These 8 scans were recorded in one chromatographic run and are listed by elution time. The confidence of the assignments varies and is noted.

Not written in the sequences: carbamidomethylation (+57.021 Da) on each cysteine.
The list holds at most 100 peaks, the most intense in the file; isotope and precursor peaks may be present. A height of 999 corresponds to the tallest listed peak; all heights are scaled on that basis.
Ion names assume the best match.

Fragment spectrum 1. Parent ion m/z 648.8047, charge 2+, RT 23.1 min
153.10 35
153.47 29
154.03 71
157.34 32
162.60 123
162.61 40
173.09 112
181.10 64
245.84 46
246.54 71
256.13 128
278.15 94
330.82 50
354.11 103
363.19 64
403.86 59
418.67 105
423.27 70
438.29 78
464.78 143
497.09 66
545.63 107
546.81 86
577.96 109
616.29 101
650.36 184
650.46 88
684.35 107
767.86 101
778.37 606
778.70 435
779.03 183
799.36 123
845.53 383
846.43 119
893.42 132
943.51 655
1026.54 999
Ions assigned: 173.09 -> b(2); 256.13 -> b(3)-98; 354.11 -> b(3); 423.27 -> y(8)-98(2+); 845.53 -> y(8)-98; 846.43 -> y(7); 943.51 -> y(8); 1026.54 -> y(9)-98
Proposed peptide: TAT(ph)PPPS(ph)PIKK (strong, 85%)
Mods: phosphorylation on T3 and phosphorylation on S7

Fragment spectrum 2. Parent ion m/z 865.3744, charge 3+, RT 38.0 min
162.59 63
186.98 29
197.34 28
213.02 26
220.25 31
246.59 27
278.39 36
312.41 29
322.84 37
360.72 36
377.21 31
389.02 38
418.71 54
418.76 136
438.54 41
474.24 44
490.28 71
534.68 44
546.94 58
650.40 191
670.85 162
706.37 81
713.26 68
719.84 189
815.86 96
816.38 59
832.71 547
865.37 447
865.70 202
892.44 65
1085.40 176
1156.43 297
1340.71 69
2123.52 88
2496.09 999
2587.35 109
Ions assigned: 377.21 -> y(3); 490.28 -> y(4); 534.68 -> b(9)-17(2+); 670.85 -> y(12)-98(2+); 706.37 -> y(13)-98(2+); 713.26 -> b(6); 719.84 -> y(12)(2+); 832.71 -> precursor-98(3+); 865.37 -> precursor(3+); 865.70 -> precursor(3+) iso1; 892.44 -> y(16)-98(2+); 1085.40 -> b(9); 1156.43 -> b(10); 1340.71 -> y(12)-98
Proposed peptide: DACTHQNEEAPALS(ph)QKEDITEK (weak, 60%)

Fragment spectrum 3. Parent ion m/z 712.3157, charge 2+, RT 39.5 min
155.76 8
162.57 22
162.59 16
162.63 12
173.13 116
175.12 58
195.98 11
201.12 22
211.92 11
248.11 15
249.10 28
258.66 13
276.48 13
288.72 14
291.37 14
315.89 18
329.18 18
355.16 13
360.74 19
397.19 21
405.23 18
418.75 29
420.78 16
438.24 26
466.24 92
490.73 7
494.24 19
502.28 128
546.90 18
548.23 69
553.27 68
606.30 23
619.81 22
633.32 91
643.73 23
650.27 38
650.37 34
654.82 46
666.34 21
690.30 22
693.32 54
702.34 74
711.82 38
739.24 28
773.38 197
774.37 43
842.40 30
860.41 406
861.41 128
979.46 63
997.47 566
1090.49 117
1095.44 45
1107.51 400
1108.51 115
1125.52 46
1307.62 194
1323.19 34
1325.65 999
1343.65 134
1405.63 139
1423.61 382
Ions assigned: 173.13 -> a(2); 175.12 -> y(1); 201.12 -> b(2); 329.18 -> b(3); 405.23 -> y(3); 438.24 -> a(4); 466.24 -> b(4); 502.28 -> y(4); 548.23 -> y(9)(2+); 553.27 -> b(5); 606.30 -> b(6)-18; 619.81 -> y(11)-98(2+); 633.32 -> y(5); 693.32 -> b(7)-98; 702.34 -> y(6)-98; 773.38 -> y(7)-98; 860.41 -> y(8)-98; 997.47 -> y(9)-98; 1095.44 -> y(9); 1125.52 -> y(10)-98; 1423.61 -> precursor
Proposed peptide: SIQHSAS(ph)MPVMR (very strong, 99%)
Mods: phosphorylation on S7; Source protein: Tumor protein D52-like (LOC113120185, A0A6P6RKG2); Location: 154-165

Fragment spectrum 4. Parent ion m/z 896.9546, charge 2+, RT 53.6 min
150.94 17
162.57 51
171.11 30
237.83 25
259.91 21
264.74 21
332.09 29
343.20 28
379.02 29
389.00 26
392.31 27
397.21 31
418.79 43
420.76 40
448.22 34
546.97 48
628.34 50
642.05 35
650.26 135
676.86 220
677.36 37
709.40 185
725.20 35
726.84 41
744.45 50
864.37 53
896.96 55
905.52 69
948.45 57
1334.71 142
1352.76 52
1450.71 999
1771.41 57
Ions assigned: 171.11 -> b(2); 343.20 -> b(4); 628.34 -> y(13)-98(2+); 676.86 -> y(14)-98(2+); 709.40 -> y(7); 905.52 -> y(9); 1352.76 -> y(14)-98; 1450.71 -> b(15)
Proposed peptide: AVATPPPSS(ph)PVPPTAPAR (moderate, 70%); AVATPPPS(ph)SPVPPTAPAR (very weak, 15%)
Same sequence; the site is what is uncertain.
Source protein: non-specific serine/threonine protein kinase (aak1b, A0A6P6KXD2); Location: 464-481

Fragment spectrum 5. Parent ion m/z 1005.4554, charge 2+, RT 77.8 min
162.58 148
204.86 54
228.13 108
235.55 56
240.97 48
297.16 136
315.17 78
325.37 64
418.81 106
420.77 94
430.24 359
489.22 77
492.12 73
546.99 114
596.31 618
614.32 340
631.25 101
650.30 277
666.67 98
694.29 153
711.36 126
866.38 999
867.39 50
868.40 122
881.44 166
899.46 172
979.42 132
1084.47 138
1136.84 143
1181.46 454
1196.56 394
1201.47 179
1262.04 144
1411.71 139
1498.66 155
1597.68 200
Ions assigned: 228.13 -> b(2); 297.16 -> b(3)-18; 315.17 -> b(3); 430.24 -> y(4); 596.31 -> y(6)-98; 694.29 -> y(6); 881.44 -> y(9)-98; 899.46 -> b(9)-17; 1181.46 -> y(11); 1196.56 -> y(12)-98
Proposed peptide: INSVSSQLSDGPMPS(ph)PSAR (strong, 90%)
Mods: phosphorylation on S15

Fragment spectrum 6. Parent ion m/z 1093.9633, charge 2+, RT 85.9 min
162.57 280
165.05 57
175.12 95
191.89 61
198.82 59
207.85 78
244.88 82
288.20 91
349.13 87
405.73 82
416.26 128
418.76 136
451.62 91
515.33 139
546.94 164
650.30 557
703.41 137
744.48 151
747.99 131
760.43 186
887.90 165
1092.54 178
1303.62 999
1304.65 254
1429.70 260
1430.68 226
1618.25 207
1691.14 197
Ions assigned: 175.12 -> y(1); 288.20 -> y(2); 416.26 -> y(3); 515.33 -> y(4); 703.41 -> y(6); 760.43 -> y(7); 1303.62 -> y(13); 1429.70 -> y(15)-98
Proposed peptide: EWSEQGS(ph)PGGSNMGSTVQLR (strong, 85%)
Mods: phosphorylation on S7

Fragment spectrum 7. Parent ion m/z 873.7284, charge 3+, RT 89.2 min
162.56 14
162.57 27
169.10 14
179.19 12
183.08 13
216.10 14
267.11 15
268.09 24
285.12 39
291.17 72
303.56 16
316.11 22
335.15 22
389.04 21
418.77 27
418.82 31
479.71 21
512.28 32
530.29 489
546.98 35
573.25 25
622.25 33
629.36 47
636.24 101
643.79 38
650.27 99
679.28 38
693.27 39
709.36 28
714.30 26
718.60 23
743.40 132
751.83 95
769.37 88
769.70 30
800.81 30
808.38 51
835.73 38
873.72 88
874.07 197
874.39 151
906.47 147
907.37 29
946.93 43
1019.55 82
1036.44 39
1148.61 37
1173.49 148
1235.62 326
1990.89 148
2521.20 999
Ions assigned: 169.10 -> internal-PA; 216.10 -> b(2); 267.11 -> internal-HE; 285.12 -> b(3)-98; 291.17 -> y(3); 512.28 -> y(6)-18; 530.29 -> y(6); 629.36 -> y(7); 636.24 -> b(10)(2+); 643.79 -> b(11)-98(2+); 679.28 -> b(6)-98; 743.40 -> y(8); 751.83 -> b(13)-98(2+); 800.81 -> b(13)(2+); 808.38 -> b(14)-98(2+); 873.72 -> precursor(3+); 906.47 -> y(9); 946.93 -> b(16)-98(2+); 1019.55 -> y(10); 1036.44 -> b(9)-98; 1148.61 -> y(11); 1173.49 -> b(10)-98; 1235.62 -> y(12)
Proposed peptide: SQS(ph)QHELDEHLSELYNVPAASGK (strong, 90%); S(ph)QSQHELDEHLSELYNVPAASGK (very weak, 5%)
Same sequence; the site is what is uncertain.
Mods: phosphorylation on S3

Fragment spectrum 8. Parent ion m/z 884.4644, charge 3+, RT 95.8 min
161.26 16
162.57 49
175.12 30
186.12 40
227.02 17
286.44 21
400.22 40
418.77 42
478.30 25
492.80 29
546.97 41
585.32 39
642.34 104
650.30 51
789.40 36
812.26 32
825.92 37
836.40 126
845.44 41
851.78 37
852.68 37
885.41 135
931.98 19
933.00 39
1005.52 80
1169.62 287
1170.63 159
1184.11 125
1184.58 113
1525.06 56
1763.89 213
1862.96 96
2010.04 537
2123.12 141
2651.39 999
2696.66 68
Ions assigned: 175.12 -> y(1); 186.12 -> internal-GK; 400.22 -> b(4); 585.32 -> y(11)(2+); 642.34 -> b(6); 789.40 -> b(7); 825.92 -> y(15)(2+); 845.44 -> y(8); 931.98 -> y(17)(2+); 1005.52 -> y(18)(2+); 1169.62 -> y(11); 1184.11 -> y(21)(2+); 1763.89 -> y(16); 1862.96 -> y(17); 2010.04 -> y(18); 2123.12 -> y(19)
Proposed peptide: VGKDELFVLEQSHPQVVLTAGNDR (strong, 90%)
Mods: none

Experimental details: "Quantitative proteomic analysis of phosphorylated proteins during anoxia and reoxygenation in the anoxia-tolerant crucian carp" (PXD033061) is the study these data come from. The sample was prepared from Carassius carassius. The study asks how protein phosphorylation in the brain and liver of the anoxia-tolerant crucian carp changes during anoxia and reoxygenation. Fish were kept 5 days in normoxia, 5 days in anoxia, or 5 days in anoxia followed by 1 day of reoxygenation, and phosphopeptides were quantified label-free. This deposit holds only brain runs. Conditions of this sample: material: brain; extract: phosphopeptides (TiO2 enrichment). enzyme=trypsin. Instrument | Q Exactive.